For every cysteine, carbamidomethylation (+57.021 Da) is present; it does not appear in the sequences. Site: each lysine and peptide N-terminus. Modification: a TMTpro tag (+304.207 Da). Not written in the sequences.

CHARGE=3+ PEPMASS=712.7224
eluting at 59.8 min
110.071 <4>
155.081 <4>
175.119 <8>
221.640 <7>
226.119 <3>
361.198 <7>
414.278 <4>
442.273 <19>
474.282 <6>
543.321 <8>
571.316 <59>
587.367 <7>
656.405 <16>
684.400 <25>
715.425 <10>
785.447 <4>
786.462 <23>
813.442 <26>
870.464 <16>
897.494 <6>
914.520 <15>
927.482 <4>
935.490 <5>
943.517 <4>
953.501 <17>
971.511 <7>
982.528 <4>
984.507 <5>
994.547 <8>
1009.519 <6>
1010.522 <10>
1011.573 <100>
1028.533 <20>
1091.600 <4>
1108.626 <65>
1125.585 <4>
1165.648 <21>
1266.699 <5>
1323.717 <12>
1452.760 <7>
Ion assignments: {"175.12": "y1 +R", "361.20": "y2 +W", "474.28": "y3 +L", "587.37": "y4 +L", "715.43": "y5 +Q", "786.46": "y6 +A", "914.52": "y7 +Q", "1011.57": "y8 +P", "1108.63": "y9 +P", "1165.65": "y10 +G", "1266.70": "y11 +T", "1323.72": "y12 +G", "1452.76": "y13 +E", "442.27": "b1 +H", "221.64": "b1²⁺", "571.32": "b2 +E", "684.40": "b3 +I", "813.44": "b4 +E", "870.46": "b5 +G", "971.51": "b6 +T", "1028.53": "b7 +G", "1125.59": "b8 +P", "897.49": "y7-NH3", "994.55": "y8-NH3", "1091.60": "y9-NH3", "953.50": "b6-H2O", "1010.52": "b7-H2O", "414.28": "a1", "543.32": "a2", "656.41": "a3", "785.45": "a4", "943.52": "a6", "155.08": "int(GP)", "226.12": "int(PQ)", "110.07": "Imm-H"}
Ranked matches:
#1 HEIEGTGPPQAQLLWR (almost certain)
Modified residues: only the fixed ones
Chemical formula: C90[13C]7H151N25[15N]2O27
Monoisotopic mass: 2135.1448 Da
Precursor mass error: +0.3 ppm
Intensity explained: 96%
From protein: Protein Niban 2 (Niban2, B4F7E8)
Residues: 46-61
Organism: Rattus norvegicus

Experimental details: Species: Rattus norvegicus. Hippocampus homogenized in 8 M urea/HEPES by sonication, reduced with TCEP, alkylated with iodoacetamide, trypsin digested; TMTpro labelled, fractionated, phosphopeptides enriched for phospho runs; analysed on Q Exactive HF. Recorded for this sample: material: hippocampus; time: young adult (8 weeks old at start); tmt mix: ethanol gavage and water gavage rats; fraction: 22. Protease: trypsin. The instrument in this experiment was Q Exactive HF.